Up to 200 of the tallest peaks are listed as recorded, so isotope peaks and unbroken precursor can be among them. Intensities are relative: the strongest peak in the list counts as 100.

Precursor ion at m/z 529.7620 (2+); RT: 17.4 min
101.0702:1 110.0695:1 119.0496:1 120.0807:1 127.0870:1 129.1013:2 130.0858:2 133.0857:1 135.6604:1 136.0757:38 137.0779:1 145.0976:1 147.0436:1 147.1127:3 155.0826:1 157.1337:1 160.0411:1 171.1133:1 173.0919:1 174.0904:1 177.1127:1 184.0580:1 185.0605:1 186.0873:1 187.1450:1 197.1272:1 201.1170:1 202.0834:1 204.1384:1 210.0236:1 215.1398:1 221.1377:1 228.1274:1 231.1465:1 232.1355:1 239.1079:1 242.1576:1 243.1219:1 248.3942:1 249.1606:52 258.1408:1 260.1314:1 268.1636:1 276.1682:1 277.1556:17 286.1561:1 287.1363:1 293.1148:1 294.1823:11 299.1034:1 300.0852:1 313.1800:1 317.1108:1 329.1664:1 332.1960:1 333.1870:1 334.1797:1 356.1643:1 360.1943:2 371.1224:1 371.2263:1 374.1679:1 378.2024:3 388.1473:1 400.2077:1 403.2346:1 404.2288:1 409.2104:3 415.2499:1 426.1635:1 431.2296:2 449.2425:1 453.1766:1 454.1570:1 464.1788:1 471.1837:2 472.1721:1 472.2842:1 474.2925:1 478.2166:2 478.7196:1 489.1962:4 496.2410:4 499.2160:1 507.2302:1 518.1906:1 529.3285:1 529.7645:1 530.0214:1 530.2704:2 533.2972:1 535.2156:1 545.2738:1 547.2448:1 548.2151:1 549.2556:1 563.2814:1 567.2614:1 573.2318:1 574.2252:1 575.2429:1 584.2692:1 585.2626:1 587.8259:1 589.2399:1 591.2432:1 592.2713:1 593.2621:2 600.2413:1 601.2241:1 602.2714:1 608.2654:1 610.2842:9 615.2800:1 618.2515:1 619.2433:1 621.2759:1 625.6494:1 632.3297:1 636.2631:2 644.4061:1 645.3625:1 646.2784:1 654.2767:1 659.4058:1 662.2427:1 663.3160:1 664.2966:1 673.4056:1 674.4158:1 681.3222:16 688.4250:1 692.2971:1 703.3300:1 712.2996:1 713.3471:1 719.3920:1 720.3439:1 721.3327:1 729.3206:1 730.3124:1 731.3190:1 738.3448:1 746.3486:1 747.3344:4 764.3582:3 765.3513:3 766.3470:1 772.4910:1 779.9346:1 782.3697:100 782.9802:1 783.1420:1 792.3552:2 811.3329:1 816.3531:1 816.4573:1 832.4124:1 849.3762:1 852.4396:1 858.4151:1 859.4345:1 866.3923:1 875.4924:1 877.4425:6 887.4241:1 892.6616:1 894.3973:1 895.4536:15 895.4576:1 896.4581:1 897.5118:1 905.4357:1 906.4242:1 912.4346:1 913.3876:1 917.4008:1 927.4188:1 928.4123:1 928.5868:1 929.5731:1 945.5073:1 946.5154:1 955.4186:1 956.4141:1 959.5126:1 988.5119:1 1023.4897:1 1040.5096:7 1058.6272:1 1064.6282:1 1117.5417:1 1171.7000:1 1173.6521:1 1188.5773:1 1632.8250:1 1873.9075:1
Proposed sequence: YLTANSDFK - 0.99
Modifications: none | Elemental formula: C48H71N11O16 | Theoretical neutral mass: 1057.5080 Da | Intensity explained: 81% | Bond coverage: 8 of 8 | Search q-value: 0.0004 | Measured neutral mass: 1057.509 Da | Order taken from the database: none
Explained peaks: 147.1127 y(1); 294.1823 y(2); 409.2104 y(3); 496.2410 y(4); 610.2842 y(5); 681.3222 y(6); 782.3697 y(7); 895.4536 y(8); 277.1556 b(2); 378.2024 b(3); 449.2425 b(4); 563.2814 b(5); 129.1013 y(1)-18; 130.0858 y(1)-17; 592.2713 y(5)-18; 593.2621 y(5)-17; 663.3160 y(6)-18; 664.2966 y(6)-17; 764.3582 y(7)-18; 877.4425 y(8)-18; 360.1943 b(3)-18; 431.2296 b(4)-18; 545.2738 b(5)-18; 747.3344 b(7)-18; 894.3973 b(8)-18; 249.1606 a(2); 529.7645 precursor^2+; 145.0976 int(TA-28); 155.0826 int(TA-18); 173.0919 int(TA); 186.0873 int(AN); 187.1450 int(LT-28); 197.1272 int(LT-18); 202.0834 int(NS); 215.1398 int(LT); 287.1363 int(TAN); 317.1108 int(NSD); 374.1679 int(TANS); 388.1473 int(ANSD); 464.1788 int(NSDF); 120.0807 F immonium; 136.0757 Y immonium; 137.0779 Y immonium M+1; 896.4581 y(8) M+1

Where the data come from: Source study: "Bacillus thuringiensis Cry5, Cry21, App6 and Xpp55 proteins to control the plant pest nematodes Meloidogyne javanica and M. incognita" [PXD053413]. The analysed material came from Bacillus thuringiensis. The protease used was trypsin. Analysis was carried out on TripleTOF 6600.